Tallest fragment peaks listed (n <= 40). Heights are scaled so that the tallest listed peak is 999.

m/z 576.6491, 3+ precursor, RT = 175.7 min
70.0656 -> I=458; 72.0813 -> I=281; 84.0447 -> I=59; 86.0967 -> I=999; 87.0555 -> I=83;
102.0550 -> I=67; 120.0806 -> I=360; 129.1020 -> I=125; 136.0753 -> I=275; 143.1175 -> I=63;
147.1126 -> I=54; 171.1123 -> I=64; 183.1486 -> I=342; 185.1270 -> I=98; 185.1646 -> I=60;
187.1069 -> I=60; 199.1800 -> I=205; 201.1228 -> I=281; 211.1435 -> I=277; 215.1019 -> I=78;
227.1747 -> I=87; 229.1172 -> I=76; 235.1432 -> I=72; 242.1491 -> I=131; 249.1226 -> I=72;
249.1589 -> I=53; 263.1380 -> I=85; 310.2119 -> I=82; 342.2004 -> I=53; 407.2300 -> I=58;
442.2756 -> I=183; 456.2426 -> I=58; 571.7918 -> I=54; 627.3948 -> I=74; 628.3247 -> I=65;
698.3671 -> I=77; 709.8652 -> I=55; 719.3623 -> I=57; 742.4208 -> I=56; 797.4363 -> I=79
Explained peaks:
442.2756 → y4
627.3948 → y6 +GK
742.4208 → y7 +N(deam)
407.2300 → y8²⁺ +A
571.7918 → y11²⁺ +DVD
709.8652 → y13²⁺ +YL
211.1435 → b2 +PL
310.2119 → b3 +V
183.1486 → a2
143.1175 → internal-LG-CO
171.1123 → internal-LG
187.1069 → internal-DV-CO
201.1228 → internal-LD-CO
215.1019 → internal-DV
229.1172 → internal-LD
235.1432 → internal-VY-CO
263.1380 → internal-VY
70.0656 → imm. P
72.0813 → imm. V
86.0967 → imm. L/I
136.0753 → imm. Y
Proposed sequence: PLVYLDVDAN(deam)GKPLGR
Estimated confidence: confident
Other candidates: -
Molecular formula: C78H126N20O24
Calculated monoisotopic mass: 1726.9254 Da
Explained intensity: 68%
Source protein: Peptidyl-prolyl cis-trans isomerase F, mitochondrial (PPIF, P30405)
Taxon: Homo sapiens
Observed mass: 1726.925 Da
Residues whose order the peaks leave open: P1-L2, Y4-L5, D6-D8, G11-K12, P13-R16

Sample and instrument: The specimen is from Homo sapiens. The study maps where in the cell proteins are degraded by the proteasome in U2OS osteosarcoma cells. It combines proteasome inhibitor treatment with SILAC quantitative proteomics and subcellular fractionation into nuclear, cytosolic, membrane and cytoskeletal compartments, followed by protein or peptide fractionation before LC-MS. The sample: strain: U2OS; material: cells; method: SILAC labelling, Q Exactive. Fragment ions were generated by HCD.